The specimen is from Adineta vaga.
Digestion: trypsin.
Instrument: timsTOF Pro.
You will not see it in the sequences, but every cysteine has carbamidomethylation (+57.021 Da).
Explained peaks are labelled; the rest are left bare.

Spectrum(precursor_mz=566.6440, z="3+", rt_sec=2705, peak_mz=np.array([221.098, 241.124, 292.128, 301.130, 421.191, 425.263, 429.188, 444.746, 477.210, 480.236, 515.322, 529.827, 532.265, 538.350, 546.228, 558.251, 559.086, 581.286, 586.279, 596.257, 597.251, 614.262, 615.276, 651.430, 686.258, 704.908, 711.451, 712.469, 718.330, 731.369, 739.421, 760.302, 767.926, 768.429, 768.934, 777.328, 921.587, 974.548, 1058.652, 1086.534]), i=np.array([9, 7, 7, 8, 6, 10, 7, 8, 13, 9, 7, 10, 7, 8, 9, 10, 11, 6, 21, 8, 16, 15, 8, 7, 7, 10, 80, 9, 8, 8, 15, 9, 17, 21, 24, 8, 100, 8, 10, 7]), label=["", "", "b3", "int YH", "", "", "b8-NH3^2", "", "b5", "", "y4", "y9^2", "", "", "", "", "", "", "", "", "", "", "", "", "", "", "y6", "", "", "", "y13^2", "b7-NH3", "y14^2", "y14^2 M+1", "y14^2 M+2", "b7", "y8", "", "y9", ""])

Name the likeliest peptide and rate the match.
YGAANYHPLPVVIQR [99%]

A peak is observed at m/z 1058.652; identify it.
The ion observed at m/z 1058.652 is y9. It represents the last 9 residues (HPLPVVIQR), charge 1+.

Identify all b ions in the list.
b3, b5 and b7.

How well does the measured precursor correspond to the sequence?
The expected m/z is 566.6423, making the error +3.1 ppm.

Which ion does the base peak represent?
Identity of m/z 921.587: y8 - the last 8 residues (PLPVVIQR), charge 1+.